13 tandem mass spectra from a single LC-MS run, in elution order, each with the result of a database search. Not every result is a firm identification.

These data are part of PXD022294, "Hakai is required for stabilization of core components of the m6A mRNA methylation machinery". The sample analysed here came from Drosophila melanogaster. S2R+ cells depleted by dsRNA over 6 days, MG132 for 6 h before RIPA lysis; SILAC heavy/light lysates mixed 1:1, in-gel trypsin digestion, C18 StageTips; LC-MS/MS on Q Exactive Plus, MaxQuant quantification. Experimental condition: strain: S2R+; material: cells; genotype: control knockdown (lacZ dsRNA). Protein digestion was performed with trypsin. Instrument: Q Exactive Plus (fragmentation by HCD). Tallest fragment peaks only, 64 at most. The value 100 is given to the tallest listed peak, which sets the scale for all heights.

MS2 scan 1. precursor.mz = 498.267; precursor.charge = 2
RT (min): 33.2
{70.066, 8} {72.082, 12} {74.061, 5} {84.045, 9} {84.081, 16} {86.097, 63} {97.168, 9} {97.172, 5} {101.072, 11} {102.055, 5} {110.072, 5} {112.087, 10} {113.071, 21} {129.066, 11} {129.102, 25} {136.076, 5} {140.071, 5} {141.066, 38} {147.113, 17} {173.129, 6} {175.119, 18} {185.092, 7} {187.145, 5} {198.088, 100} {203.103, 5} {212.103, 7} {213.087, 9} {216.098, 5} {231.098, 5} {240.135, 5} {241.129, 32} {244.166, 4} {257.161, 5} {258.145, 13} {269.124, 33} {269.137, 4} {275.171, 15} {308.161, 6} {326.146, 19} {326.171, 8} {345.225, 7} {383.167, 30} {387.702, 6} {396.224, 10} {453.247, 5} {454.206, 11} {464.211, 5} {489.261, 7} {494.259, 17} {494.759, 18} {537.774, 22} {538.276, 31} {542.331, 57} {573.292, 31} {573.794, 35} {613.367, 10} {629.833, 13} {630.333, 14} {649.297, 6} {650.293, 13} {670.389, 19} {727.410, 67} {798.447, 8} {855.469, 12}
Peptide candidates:
1. (+26.02)-GGGAGGAPGIQK (0.90)
Precursor neutral mass: 994.519 Da
Explained peaks: 147.11 [y1], 275.17 [y2], 542.33 [y5], 613.37 [y6], 670.39 [y7], 727.41 [y8], 798.45 [y9], 855.47 [y10], 84.05 [b1], 141.07 [b2], 198.09 [b3], 269.12 [b4], 326.15 [b5], 383.17 [b6], 454.21 [b7], 129.10 [y1-H2O], 257.16 [y2-H2O], 258.15 [y2-NH3], 113.07 [a2], 241.13 [a4], 489.26 [p-H2O^2], 129.07 [int(GA)], 396.22 [int(PGIQ)], 70.07 [Imm-P], 84.08 [Imm-K-NH3], 86.10 [Imm-L/I], 101.07 [Imm-Q]

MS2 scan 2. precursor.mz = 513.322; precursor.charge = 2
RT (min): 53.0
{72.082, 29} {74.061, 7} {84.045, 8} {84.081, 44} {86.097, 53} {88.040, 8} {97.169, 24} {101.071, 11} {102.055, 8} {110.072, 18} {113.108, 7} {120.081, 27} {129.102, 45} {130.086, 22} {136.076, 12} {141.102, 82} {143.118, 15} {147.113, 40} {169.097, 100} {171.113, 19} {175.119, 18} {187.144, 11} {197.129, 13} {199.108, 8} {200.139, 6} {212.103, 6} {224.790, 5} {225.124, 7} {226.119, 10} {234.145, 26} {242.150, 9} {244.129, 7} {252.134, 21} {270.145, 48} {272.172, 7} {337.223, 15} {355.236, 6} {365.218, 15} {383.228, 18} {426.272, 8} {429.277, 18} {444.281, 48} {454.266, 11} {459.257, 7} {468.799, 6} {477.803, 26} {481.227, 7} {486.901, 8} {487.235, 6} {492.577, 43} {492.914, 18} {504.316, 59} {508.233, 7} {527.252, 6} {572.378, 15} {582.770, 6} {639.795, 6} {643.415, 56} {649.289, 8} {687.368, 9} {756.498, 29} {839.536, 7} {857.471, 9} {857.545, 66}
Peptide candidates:
1. (+26.02)-AATLAKPISK (0.60)
Precursor neutral mass: 1024.629 Da
Explained peaks: 147.11 [y1], 234.15 [y2], 444.28 [y4], 572.38 [y5], 643.42 [y6], 756.50 [y7], 857.55 [y8], 429.28 [y8^2], 169.10 [b2], 270.15 [b3], 383.23 [b4], 454.27 [b5], 129.10 [y1-H2O], 130.09 [y1-NH3], 426.27 [y4-H2O], 839.54 [y8-H2O], 252.13 [b3-H2O], 365.22 [b4-H2O], 141.10 [a2], 242.15 [a3], 355.24 [a4], 504.32 [p-H2O^2], 200.14 [int(AK)], 74.06 [Imm-T], 84.08 [Imm-K-NH3], 86.10 [Imm-L/I]

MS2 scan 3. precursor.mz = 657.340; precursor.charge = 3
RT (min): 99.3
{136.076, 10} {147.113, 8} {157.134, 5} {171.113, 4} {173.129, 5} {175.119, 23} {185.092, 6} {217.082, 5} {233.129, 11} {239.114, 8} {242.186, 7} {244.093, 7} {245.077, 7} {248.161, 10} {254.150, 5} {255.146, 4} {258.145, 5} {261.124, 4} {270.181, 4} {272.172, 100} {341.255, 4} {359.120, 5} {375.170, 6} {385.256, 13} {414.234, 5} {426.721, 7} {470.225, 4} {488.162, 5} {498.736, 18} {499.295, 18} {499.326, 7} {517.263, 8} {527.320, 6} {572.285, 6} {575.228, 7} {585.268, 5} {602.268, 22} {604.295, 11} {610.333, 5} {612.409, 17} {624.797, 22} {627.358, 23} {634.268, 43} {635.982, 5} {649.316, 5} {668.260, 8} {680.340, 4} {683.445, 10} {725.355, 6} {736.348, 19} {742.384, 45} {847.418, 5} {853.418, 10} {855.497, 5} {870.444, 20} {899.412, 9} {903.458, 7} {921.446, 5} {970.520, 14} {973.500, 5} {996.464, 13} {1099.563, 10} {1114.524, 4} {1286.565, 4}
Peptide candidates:
1. IKVSAIAGDDEQDQNIPR as its M+1 isotope (0.99)
Precursor neutral mass: 1968.998 Da (M+1 peak)
Explained peaks: 175.12 [y1], 272.17 [y2], 385.26 [y3], 499.30 [y4], 627.36 [y5], 742.38 [y6], 870.44 [y7], 1286.57 [y11], 242.19 [b2], 341.26 [b3], 499.33 [b5], 612.41 [b6], 683.45 [b7], 855.50 [b9], 970.52 [b10], 1099.56 [b11], 255.15 [y2-NH3], 610.33 [y5-NH3], 725.36 [y6-NH3], 853.42 [y7-NH3], 426.72 [y7-H2O^2], 217.08 [int(DE-CO)], 244.09 [int(QD)], 245.08 [int(DE)], 258.15 [int(VSA)], 359.12 [int(AGDD)], 488.16 [int(DDEQ)]

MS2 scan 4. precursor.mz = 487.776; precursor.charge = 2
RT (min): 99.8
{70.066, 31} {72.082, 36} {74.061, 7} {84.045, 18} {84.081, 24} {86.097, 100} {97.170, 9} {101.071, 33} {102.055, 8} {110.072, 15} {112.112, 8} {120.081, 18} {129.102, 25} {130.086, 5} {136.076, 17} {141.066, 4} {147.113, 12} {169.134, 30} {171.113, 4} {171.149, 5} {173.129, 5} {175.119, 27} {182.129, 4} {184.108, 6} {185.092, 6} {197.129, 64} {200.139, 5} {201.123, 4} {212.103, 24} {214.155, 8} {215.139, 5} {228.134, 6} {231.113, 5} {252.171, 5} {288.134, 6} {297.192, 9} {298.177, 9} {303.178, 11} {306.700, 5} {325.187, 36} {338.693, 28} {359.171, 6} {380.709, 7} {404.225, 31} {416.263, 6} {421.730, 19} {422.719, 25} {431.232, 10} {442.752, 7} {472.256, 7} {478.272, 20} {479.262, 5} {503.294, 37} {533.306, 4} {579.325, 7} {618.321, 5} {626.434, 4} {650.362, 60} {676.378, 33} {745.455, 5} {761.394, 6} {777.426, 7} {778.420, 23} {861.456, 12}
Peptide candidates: no reliable match
Precursor neutral mass: 973.537 Da

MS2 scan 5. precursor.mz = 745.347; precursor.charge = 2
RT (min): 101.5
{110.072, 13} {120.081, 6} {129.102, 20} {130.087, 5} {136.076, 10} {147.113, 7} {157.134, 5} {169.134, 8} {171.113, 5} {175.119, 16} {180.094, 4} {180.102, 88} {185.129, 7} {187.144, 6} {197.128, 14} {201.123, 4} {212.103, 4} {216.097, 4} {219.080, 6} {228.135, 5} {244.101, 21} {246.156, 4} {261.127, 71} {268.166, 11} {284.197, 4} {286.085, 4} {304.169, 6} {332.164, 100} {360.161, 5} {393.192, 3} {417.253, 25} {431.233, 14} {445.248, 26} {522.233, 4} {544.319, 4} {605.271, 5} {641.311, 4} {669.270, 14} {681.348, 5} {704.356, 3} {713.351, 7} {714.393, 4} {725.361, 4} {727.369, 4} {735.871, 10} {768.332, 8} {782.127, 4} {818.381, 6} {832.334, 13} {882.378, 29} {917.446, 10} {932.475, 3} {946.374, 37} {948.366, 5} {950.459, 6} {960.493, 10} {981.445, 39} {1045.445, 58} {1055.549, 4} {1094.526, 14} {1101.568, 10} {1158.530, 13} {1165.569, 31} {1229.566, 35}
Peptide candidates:
1. LM(+15.99)AIVNYM(+31.99)EMAR (0.45)
2. LM(+15.99)AIVNYMEM(+31.99)AR (0.45)
Precursor neutral mass: 1488.679 Da
Explained peaks for the first candidate: 175.12 [y1], 246.16 [y2], 669.27 [y5], 832.33 [y6], 946.37 [y7], 1045.45 [y8], 1158.53 [y9], 1229.57 [y10], 261.13 [b2], 332.16 [b3], 445.25 [b4], 544.32 [b5], 197.13 [b2-CH4SO], 268.17 [b3-CH4SO], 304.17 [a3], 417.25 [a4], 713.35 [p-CH4SO^2], 157.13 [int(AI-CO)], 185.13 [int(AI)], 219.08 [int(M(+15.99)A)], 284.20 [int(AIV)], 431.23 [int(M(+15.99)AIV)], 136.08 [Imm-Y]

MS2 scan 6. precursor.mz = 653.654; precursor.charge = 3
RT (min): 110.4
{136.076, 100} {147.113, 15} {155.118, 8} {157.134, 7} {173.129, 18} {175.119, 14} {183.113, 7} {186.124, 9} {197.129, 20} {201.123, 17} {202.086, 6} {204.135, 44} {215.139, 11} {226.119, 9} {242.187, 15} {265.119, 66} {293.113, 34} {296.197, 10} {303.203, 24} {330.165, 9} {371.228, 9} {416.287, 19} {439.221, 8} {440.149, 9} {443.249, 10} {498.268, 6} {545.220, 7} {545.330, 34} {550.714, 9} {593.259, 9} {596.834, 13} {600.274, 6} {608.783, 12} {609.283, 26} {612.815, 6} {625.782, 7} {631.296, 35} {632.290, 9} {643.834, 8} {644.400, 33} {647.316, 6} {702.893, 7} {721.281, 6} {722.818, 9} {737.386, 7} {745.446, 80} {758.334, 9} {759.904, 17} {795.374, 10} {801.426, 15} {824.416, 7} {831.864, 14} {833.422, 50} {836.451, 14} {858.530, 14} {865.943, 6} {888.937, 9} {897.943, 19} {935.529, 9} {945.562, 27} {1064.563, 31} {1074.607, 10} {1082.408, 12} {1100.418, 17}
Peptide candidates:
1. YEM(+15.99)DSNKESITVELVGK as its M+1 isotope (0.99)
Precursor neutral mass: 1957.940 Da (M+1 peak)
Explained peaks: 147.11 [y1], 204.14 [y2], 303.20 [y3], 416.29 [y4], 545.33 [y5], 644.40 [y6], 745.45 [y7], 858.53 [y8], 945.56 [y9], 1074.61 [y10], 759.90 [y14^2], 833.42 [y15^2], 897.94 [y16^2], 293.11 [b2], 440.15 [b3], 1100.42 [b9], 550.71 [b9^2], 186.12 [y2-H2O], 801.43 [y15-CH4SO^2], 824.42 [y15-H2O^2], 865.94 [y16-CH4SO^2], 888.94 [y16-H2O^2], 1082.41 [b9-H2O], 265.12 [a2], 647.32 [p-H2O^3], 173.13 [int(SI-CO)], 183.11 [int(SI-H2O)], 197.13 [int(IT-H2O)], 201.12 [int(SI)], 215.14 [int(IT)], 330.17 [int(ESI)], 443.25 [int(ITVE)], 136.08 [Imm-Y]

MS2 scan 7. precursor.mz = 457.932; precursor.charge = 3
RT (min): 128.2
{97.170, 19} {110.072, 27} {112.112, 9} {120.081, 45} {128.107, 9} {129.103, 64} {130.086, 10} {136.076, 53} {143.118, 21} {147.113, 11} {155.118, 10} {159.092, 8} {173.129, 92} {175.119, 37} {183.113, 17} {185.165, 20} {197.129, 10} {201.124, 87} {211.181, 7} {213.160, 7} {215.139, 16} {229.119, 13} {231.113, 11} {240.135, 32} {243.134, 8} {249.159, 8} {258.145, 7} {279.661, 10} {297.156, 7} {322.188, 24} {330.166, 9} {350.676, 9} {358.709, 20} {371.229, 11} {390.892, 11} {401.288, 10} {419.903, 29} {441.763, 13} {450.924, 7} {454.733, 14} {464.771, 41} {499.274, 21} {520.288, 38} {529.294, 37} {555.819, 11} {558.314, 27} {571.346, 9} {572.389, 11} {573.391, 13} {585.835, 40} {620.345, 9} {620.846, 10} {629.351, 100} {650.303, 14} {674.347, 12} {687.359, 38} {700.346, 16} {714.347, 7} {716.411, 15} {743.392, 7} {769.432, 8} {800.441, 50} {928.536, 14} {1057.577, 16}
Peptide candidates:
1. LSIEKLEVHFR as its M+1 isotope (0.99)
Precursor neutral mass: 1370.774 Da (M+1 peak)
Explained peaks: 175.12 [y1], 322.19 [y2], 558.31 [y4], 279.66 [y4^2], 687.36 [y5], 800.44 [y6], 928.54 [y7], 464.77 [y7^2], 1057.58 [y8], 529.29 [y8^2], 585.84 [y9^2], 390.89 [y9^3], 629.35 [y10^2], 419.90 [y10^3], 201.12 [b2], 571.35 [b5], 520.29 [y8-H2O^2], 620.35 [y10-H2O^2], 183.11 [b2-H2O], 173.13 [a2], 215.14 [int(IE-CO)], 229.12 [int(EV)], 240.14 [int(EK-H2O)], 243.13 [int(IE)], 258.15 [int(EK)], 330.17 [int(SIE)], 371.23 [int(IEK)], 110.07 [Imm-H], 120.08 [Imm-F], 620.85 [y10-H2O^2 M+1]

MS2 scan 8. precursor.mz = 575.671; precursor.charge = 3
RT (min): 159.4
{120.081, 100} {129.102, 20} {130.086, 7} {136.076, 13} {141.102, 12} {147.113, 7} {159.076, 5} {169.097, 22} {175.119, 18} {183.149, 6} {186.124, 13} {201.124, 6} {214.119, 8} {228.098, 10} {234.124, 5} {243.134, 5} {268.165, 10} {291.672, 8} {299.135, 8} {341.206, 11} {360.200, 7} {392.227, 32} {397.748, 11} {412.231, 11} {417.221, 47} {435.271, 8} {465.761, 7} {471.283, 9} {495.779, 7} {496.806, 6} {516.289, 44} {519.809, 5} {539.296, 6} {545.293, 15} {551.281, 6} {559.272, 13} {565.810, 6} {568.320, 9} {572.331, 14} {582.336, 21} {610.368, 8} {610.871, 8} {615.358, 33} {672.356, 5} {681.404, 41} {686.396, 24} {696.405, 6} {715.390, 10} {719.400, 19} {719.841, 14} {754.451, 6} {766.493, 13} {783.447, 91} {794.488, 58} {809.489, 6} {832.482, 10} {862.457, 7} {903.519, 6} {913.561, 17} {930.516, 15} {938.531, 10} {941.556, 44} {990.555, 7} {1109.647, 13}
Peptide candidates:
1. SRPQLVIFPAVVGANR as its M+1 isotope (0.99)
Precursor neutral mass: 1723.991 Da (M+1 peak)
Explained peaks: 175.12 [y1], 360.20 [y3], 417.22 [y4], 516.29 [y5], 615.36 [y6], 686.40 [y7], 783.45 [y8], 392.23 [y8^2], 930.52 [y9], 465.76 [y9^2], 582.34 [b5], 291.67 [b5^2], 681.40 [b6], 341.21 [b6^2], 794.49 [b7], 397.75 [b7^2], 941.56 [b8], 471.28 [b8^2], 519.81 [b9^2], 1109.65 [b10], 766.49 [a7], 913.56 [a8], 141.10 [int(PA-CO)], 169.10 [int(PA)], 268.17 [int(PAV)], 120.08 [Imm-F]

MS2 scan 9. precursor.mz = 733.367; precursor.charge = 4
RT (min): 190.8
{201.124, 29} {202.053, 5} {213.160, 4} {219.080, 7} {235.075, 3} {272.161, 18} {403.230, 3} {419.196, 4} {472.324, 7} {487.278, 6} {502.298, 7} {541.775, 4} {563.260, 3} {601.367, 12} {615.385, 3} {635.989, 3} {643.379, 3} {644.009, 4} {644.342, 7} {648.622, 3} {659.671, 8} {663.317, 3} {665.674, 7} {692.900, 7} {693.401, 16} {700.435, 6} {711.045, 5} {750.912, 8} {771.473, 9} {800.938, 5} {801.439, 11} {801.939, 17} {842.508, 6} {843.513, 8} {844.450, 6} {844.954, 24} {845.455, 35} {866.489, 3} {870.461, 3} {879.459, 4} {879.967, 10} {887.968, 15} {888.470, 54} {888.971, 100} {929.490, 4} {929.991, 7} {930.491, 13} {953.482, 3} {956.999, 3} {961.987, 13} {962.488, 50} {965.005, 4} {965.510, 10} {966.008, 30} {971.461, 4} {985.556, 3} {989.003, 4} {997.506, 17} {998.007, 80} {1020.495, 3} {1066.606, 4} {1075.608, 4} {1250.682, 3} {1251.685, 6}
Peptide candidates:
1. HLVHIFGYDFPQHYGEVM(+15.99)QLVLDR as its M+1 isotope (0.45)
Precursor neutral mass: 2929.439 Da (M+1 peak)
Explained peaks: 403.23 [y3], 502.30 [y4], 615.39 [y5], 487.28 [b4], 541.78 [b9^2], 1020.50 [b17^2]

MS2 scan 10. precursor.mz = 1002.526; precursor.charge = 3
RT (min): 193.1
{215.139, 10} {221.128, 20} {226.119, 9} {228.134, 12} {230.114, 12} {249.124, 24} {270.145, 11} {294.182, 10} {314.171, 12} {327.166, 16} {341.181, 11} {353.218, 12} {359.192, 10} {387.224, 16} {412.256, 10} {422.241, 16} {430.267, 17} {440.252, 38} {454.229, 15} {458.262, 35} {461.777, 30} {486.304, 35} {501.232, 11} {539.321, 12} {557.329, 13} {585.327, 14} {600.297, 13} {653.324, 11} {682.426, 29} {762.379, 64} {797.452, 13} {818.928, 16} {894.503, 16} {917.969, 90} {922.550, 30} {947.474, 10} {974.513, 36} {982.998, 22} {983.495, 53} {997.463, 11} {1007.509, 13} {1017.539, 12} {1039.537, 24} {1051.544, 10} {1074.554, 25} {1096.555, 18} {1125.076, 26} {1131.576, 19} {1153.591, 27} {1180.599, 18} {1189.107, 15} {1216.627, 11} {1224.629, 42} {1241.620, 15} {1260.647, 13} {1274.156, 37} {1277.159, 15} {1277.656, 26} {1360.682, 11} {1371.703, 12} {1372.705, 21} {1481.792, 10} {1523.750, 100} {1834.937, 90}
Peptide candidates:
1. VASSIVAQTAEIPTLPWSGSDLKAQYSGK as its M+1 isotope (0.99)
Precursor neutral mass: 3004.556 Da (M+1 peak)
Explained peaks: 454.23 [y4], 653.32 [y6], 327.17 [y6^2], 894.50 [y8], 1096.56 [y10], 1153.59 [y11], 1523.75 [y14], 762.38 [y14^2], 818.93 [y15^2], 1834.94 [y17], 917.97 [y17^2], 974.51 [y18^2], 1074.55 [y20^2], 1125.08 [y21^2], 1189.11 [y22^2], 1224.63 [y23^2], 1274.16 [y24^2], 458.26 [b5], 557.33 [b6], 1180.60 [y22-NH3^2], 440.25 [b5-H2O], 539.32 [b6-H2O], 1039.54 [b11-H2O], 430.27 [a5], 215.14 [int(TL)], 230.11 [int(QT)], 314.17 [int(AEI)], 359.19 [int(ASSI)], 387.22 [int(SSIV)], 412.26 [int(IVAQ)]

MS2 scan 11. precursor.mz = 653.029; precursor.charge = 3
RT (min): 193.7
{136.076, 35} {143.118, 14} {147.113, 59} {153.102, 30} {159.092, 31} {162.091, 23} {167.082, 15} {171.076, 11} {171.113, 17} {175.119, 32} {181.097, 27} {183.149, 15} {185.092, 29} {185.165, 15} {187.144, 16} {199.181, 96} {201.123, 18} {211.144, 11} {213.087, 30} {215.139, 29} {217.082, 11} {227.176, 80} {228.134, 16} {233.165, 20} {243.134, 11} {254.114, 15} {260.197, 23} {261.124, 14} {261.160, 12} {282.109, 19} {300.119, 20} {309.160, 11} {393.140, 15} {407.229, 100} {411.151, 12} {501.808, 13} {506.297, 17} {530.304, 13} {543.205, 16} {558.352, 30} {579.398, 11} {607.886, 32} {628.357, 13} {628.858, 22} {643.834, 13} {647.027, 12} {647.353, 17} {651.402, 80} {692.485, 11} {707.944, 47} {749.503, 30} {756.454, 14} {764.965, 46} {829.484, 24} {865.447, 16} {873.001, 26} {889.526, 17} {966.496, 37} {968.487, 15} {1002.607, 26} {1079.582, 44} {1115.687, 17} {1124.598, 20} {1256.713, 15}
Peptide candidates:
1. (+26.02)-EGSENLSVLLQRPTFLK (0.85)
Precursor neutral mass: 1956.065 Da
Explained peaks: 147.11 [y1], 260.20 [y2], 889.53 [y7], 1002.61 [y8], 501.81 [y8^2], 1115.69 [y9], 558.35 [y9^2], 607.89 [y10^2], 651.40 [y11^2], 707.94 [y12^2], 764.97 [y13^2], 829.48 [y14^2], 873.00 [y15^2], 213.09 [b2], 300.12 [b3], 543.21 [b5], 756.45 [y13-NH3^2], 282.11 [b3-H2O], 411.15 [b4-H2O], 185.09 [a2], 647.03 [p-H2O^3], 647.35 [p-NH3^3]

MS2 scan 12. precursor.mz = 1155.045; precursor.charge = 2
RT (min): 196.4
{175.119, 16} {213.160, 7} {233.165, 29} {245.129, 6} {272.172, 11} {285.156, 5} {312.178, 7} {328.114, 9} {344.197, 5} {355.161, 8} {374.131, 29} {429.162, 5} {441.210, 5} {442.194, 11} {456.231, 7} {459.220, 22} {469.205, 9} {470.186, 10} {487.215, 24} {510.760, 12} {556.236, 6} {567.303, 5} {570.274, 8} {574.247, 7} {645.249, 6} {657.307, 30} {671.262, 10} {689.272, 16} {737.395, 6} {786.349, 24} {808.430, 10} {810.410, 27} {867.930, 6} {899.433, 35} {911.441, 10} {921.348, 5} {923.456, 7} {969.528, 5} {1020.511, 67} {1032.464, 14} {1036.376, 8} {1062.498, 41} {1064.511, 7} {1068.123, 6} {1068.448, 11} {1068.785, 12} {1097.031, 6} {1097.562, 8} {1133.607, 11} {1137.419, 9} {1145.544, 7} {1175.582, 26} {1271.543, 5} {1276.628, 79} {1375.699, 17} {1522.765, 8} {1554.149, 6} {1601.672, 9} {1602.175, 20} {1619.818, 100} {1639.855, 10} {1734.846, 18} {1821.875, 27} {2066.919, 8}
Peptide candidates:
1. DSNGLSDPFVTLYLESNGSHR as its M+1 isotope (0.99)
Precursor neutral mass: 2308.075 Da (M+1 peak)
Explained peaks: 175.12 [y1], 312.18 [y2], 456.23 [y4], 570.27 [y5], 657.31 [y6], 786.35 [y7], 899.43 [y8], 1062.50 [y9], 1175.58 [y10], 1276.63 [y11], 1375.70 [y12], 1619.82 [y14], 810.41 [y14^2], 1734.85 [y15], 867.93 [y15^2], 1821.88 [y16], 911.44 [y16^2], 1097.03 [y20^2], 374.13 [b4], 487.22 [b5], 574.25 [b6], 689.27 [b7], 1032.46 [b10], 469.21 [b5-H2O], 470.19 [b5-NH3], 556.24 [b6-H2O], 671.26 [b7-H2O], 459.22 [a5], 1145.54 [p-H2O^2], 245.13 [int(PF)], 285.16 [int(NGL)], 344.20 [int(PFV)]

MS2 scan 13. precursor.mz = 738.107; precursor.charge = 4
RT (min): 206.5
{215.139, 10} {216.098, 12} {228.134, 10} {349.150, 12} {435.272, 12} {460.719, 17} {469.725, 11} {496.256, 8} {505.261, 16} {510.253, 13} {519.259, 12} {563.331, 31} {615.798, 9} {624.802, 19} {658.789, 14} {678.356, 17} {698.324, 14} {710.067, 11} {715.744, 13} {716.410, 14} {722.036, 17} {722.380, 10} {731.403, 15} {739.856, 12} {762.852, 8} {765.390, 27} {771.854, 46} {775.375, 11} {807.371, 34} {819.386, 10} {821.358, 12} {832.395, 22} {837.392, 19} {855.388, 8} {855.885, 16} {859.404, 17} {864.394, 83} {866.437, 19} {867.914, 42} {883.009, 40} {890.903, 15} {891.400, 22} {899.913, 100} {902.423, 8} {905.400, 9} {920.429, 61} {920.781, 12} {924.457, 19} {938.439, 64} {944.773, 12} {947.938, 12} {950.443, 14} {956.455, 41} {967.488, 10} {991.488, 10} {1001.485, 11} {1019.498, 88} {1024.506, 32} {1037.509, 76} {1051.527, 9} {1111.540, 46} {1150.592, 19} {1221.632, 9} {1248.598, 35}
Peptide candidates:
1. VSIC(+125.05)HTATVIANAFM(+15.99)HSGTTSDQFLR as its M+1 isotope (0.99)
Precursor neutral mass: 2948.399 Da (M+1 peak)
Explained peaks: 435.27 [y3], 563.33 [y4], 678.36 [y5], 765.39 [y6], 866.44 [y7], 967.49 [y8], 1024.51 [y9], 1111.54 [y10], 1248.60 [y11], 624.80 [y11^2], 698.32 [y12^2], 771.85 [y13^2], 807.37 [y14^2], 864.39 [y15^2], 899.91 [y16^2], 956.46 [y17^2], 950.44 [y25^3], 837.39 [b7], 938.44 [b8], 469.73 [b8^2], 1037.51 [b9], 519.26 [b9^2], 1150.59 [b10], 1221.63 [b11], 615.80 [y11-H2O^2], 739.86 [y13-CH4SO^2], 762.85 [y13-H2O^2], 775.38 [y14-CH4SO^2], 832.40 [y15-CH4SO^2], 855.39 [y15-H2O^2], 855.89 [y15-NH3^2], 867.91 [y16-CH4SO^2], 890.90 [y16-H2O^2], 891.40 [y16-NH3^2], 924.46 [y17-CH4SO^2], 947.94 [y17-NH3^2], 819.39 [b7-H2O], 920.43 [b8-H2O], 460.72 [b8-H2O^2], 1019.50 [b9-H2O], 510.25 [b9-H2O^2]